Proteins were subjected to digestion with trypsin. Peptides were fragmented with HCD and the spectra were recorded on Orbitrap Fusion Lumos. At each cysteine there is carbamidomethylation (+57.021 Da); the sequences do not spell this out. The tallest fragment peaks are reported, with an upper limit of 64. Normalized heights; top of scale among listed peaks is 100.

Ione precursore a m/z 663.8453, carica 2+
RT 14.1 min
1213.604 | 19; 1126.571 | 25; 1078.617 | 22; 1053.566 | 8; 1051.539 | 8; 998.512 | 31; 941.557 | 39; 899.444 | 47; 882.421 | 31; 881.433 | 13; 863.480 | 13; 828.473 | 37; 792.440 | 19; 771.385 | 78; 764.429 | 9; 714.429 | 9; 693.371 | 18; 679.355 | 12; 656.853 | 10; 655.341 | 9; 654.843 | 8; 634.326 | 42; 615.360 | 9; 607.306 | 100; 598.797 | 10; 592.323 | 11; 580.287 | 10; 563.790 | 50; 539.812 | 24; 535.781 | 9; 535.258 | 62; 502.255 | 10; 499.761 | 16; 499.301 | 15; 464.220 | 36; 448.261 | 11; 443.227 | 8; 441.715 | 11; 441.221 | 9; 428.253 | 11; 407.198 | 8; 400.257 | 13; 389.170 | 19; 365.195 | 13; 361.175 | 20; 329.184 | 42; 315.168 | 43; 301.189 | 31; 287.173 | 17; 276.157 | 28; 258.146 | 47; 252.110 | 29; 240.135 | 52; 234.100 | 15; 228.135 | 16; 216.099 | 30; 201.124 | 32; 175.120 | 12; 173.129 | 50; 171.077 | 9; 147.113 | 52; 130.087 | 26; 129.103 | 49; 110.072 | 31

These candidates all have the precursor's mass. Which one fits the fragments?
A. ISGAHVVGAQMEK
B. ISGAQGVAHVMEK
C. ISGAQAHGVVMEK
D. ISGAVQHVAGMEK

Option D. Number of matched b and y ions: 15 for A, 13 for B, 13 for C and 22 for D.

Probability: 99%
Fragment assignments: y12++ = 607.306; y7 = 771.385; y5 = 535.258; b3-H2O = 240.135; y1 = 147.113; y11++ = 563.790; a2 = 173.129; y1-H2O = 129.103; y8 = 899.444; b3 = 258.146; internal SGAV = 315.168; b4 = 329.184; y6 = 634.326; y4 = 464.220; b2 = 201.124; y8-NH3 = 882.421; immonium H = 110.072; y9 = 998.512; a4 = 301.189; internal SGA = 216.099; y2 = 276.157; y1-NH3 = 130.087; y11 = 1126.571; y12 = 1213.604; b8 = 792.440; b7 = 693.371; y9++ = 499.761; internal VQ = 228.135; internal VQH = 365.195; b9 = 863.480; a5 = 400.257; y8-H2O = 881.433; y8-NH3++ = 441.715; b5 = 428.253; y12-NH3++ = 598.797; y8-H2O++ = 441.221; precursor-NH3++ = 655.341; precursor-H2O++ = 654.843; y3 = 407.198; b11 = 1051.539